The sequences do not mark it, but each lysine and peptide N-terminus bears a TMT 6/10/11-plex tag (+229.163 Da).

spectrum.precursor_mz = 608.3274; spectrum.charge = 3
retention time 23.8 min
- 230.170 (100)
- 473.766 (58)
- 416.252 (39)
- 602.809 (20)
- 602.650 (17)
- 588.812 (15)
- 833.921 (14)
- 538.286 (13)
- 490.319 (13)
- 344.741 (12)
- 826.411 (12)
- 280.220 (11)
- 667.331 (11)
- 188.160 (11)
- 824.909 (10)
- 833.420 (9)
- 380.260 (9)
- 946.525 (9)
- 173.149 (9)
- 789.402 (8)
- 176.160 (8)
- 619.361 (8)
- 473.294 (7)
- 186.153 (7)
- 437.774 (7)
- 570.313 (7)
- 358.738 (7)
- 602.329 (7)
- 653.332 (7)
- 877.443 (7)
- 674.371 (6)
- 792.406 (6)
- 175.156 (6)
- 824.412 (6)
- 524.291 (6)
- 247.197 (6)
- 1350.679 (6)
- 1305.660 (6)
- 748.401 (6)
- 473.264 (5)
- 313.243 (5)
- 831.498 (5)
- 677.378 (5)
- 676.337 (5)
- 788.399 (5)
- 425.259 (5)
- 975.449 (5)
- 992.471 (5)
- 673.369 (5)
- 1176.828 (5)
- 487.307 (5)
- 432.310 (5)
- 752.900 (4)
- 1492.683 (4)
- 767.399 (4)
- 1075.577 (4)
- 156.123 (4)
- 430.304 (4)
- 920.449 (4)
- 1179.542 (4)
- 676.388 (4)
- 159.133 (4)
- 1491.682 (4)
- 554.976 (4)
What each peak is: no ion series assigned
Best hit: no confident match
Neutral mass: 1821.960 Da

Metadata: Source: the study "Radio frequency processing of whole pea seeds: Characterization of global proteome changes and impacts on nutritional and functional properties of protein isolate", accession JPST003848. Organism: Lathyrus oleraceus subsp. oleraceus. Recorded for this sample: material: seed protein isolate. The digestion used trypsin. Spectra were recorded on Q Exactive using HCD fragmentation.